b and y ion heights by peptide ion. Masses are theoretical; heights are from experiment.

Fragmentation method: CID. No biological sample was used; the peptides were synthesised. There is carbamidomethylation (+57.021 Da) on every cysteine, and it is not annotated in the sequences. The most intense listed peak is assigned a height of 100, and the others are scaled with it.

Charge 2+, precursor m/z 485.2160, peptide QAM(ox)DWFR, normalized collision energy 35
175.119	23	y1
322.187	100	y2
385.668	15	y5++
508.267	38	y3
623.294	46	y4
770.329	8	y5

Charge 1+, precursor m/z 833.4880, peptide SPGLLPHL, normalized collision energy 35
269.161	8	y2
355.198	2	b4
366.214	100	y3
468.282	12	b5
479.298	8	y4
565.334	3	b6
592.382	10	y5
649.403	54	y6
702.393	22	b7
746.456	3	y7

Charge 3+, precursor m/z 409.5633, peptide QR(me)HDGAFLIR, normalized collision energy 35
144.605	3	y2++
175.119	13	y1
201.147	5	y3++
218.624	8	b3++
274.681	34	y4++
276.138	34	b4++
288.203	38	y2
299.183	4	b2
304.649	25	b5++
310.200	1	y5++
340.167	60	b6++
396.224	6	y7++
401.287	100	y3
413.701	10	b7++
436.242	15	b3
464.754	18	y8++
470.243	15	b8++
526.785	5	b9++
548.355	90	y4
549.812	20	y9++
551.268	4	b4
608.290	5	b5
619.393	18	y5
676.414	45	y6
679.327	15	b6
791.441	10	y7

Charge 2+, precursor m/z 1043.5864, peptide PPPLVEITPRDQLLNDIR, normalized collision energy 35
403.230	3	y3
405.250	4	b4
504.318	6	b5
517.273	2	y4
620.344	2	y10++
630.357	2	y5
633.361	9	b6
670.868	2	y11++
727.410	9	y12++
728.912	2	b13++
743.441	6	y6
746.445	4	b7
785.454	4	b14++
841.465	2	y14++
842.475	3	b15++
847.492	6	b8
871.500	51	y7
898.007	2	y15++
899.989	8	b16++
946.534	45	y16++
956.531	3	b17++
986.527	21	y8
995.060	16	y17++
1100.646	3	b10
1215.673	53	b11
1239.680	6	y10
1340.728	6	y11
1453.812	6	y12
1456.816	3	b13
1569.900	2	b14
1582.855	1	y13
1683.943	2	b15
1798.970	100	b16
1912.054	4	b17

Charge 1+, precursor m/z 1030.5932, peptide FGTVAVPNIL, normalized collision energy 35
359.229	2	y3
456.282	100	y4
476.250	5	b5
555.350	10	y5
575.319	33	b6
626.387	6	y6
672.372	2	b7
725.456	1	y7
786.414	7	b8
826.503	1	y8
883.525	2	y9
899.499	68	b9

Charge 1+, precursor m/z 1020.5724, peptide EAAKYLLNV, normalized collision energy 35
345.213	2	y3
400.219	8	b4
458.297	1	y4
563.282	24	b5
621.361	7	y5
676.366	43	b6
749.456	21	y6
789.451	100	b7
820.493	15	y7
891.530	5	y8
903.493	44	b8

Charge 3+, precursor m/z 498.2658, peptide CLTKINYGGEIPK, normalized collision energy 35
244.166	12	y2
274.122	8	b2
300.671	2	y6++
357.250	12	y3
365.699	2	b6++
375.170	2	b3
382.203	8	y7++
439.224	4	y8++
447.231	5	b7++
475.742	3	b8++
486.292	18	y4
543.314	11	y5
559.814	9	y10++
568.774	6	b10++
600.335	33	y6
610.338	100	y11++
616.349	4	b5
625.316	2	b11++
666.880	5	y12++
673.842	1	b12++
730.392	5	b6
763.398	10	y7
877.441	2	y8
990.525	2	y9
1136.541	1	b10

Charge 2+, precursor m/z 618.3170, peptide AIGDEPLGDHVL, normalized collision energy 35
185.128	6	b2
231.170	1	y2
242.150	3	b3
327.184	2	y6++
357.177	10	b4
368.229	5	y3
375.711	3	y7++
440.232	5	y8++
483.256	4	y4
486.219	24	b5
497.746	2	y9++
503.235	10	b10++
526.256	22	y10++
540.278	23	y5
552.770	50	b11++
582.798	14	y11++
583.272	10	b6
653.362	4	y6
696.356	12	b7
750.414	87	y7
753.378	4	b8
868.405	4	b9
879.457	19	y8
994.484	8	y9
1005.464	5	b10
1051.505	100	y10
1104.532	2	b11

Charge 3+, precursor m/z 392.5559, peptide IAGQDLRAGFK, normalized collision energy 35
185.128	9	b2
211.624	1	y4++
346.216	34	y6++
377.714	2	b7++
441.743	3	b9++
467.759	2	y8++
485.235	12	b5
496.270	100	y9++
531.788	62	y10++